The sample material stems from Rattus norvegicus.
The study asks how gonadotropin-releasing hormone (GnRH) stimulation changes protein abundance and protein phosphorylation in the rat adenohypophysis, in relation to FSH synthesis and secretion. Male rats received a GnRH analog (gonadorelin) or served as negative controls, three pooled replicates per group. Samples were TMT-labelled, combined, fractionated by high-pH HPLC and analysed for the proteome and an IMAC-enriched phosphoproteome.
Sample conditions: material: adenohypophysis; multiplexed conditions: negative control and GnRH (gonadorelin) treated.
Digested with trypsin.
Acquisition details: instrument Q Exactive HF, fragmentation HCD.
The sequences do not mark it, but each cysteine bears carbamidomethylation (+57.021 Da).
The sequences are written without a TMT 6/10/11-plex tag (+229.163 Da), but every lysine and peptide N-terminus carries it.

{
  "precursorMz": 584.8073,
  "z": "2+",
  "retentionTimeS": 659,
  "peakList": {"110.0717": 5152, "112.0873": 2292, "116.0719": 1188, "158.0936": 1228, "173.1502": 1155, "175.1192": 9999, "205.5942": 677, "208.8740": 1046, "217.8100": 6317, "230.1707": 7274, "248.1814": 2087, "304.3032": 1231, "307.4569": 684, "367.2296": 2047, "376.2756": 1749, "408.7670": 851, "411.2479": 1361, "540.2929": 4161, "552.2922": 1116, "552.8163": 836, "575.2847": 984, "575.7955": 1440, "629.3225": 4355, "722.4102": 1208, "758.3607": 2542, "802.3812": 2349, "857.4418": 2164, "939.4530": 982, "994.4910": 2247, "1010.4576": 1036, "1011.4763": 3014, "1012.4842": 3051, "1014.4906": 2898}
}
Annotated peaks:
175.1192 → y1
230.1707 → tag ion
110.0717 → H immonium
629.3225 → b3
540.2929 → y4
758.3607 → b4
802.3812 → y6
112.0873 → R-NH3 immonium
994.4910 → b6
857.4418 → b5
367.2296 → b1
575.7955 → prec-H2O 2+
411.2479 → y3
158.0936 → y1-NH3
Leading candidate: HFDEVHR
Posterior probability: 0.95
Other candidates: none close
Chemical formula: C49[13C]4H78N15[15N]O14; Precursor error: +1.1 ppm; Share of listed intensity explained: 60%; Cleavages seen: 5 of 6; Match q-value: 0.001; Protein: Zinc finger protein 800 (Zfp800, A0A0G2JY61); Observed mass: 1167.600 Da